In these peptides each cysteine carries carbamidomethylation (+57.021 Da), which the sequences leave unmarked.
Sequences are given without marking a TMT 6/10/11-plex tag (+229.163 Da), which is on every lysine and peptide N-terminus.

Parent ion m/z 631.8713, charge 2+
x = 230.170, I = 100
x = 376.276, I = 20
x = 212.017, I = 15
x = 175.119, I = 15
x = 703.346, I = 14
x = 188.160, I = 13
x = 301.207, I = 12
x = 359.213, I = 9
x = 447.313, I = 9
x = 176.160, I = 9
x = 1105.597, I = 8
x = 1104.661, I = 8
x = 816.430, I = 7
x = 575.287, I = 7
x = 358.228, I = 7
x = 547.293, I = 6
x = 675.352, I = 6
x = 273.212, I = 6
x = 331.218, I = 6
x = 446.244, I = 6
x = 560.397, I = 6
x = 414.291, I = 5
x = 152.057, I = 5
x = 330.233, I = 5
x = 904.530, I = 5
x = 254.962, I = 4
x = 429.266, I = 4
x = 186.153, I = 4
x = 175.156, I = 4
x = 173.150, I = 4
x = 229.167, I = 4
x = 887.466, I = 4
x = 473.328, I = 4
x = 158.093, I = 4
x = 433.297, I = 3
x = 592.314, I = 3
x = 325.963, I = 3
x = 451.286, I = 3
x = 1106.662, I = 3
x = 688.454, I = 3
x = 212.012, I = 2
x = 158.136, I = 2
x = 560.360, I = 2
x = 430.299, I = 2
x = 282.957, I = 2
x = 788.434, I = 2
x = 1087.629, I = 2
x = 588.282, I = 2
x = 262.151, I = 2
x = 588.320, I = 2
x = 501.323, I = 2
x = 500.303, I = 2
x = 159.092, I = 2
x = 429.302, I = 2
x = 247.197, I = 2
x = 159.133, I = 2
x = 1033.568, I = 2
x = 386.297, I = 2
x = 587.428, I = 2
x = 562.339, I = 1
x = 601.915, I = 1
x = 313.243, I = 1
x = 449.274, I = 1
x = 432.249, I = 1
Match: ESEQLAK
Match probability: 99%
Modifications: only the fixed ones | Calculated monoisotopic mass: 1261.7284 Da | Error: -0.2 ppm | Intensity explained: 52% | Protein: Nuclear pore complex protein Nup153 (Nup153, E9Q3G8) | Taxon: Mus musculus | Measured neutral mass: 1261.728 Da | Order not fixed by the main ion series: none
Ion assignments: cleaved tag at 230.170; y1 at 376.276; b4 at 703.346; b1 at 359.213; y2 at 447.313; b5 at 816.430; b3 at 575.287; a3 at 547.293; a4 at 675.352; a1 at 331.218; b2 at 446.244; y3 at 560.397; y6 at 904.530; b6 at 887.466; y4 at 688.454; a5 at 788.434; y2-H2O at 429.302

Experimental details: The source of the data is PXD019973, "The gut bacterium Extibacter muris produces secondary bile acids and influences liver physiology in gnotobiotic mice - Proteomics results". Species: Mus musculus. Mice were colonized from birth with the minimal microbiota Oligo-MM with or without Extibacter muris and fed a low-fat or high-fat diet for eight weeks. Liver proteomes were measured by TMT-labelled untargeted proteomics to assess the effect of E. muris colonization. Sample conditions: material: liver. Protease for the digest: trypsin. Data were collected on Q Exactive HF.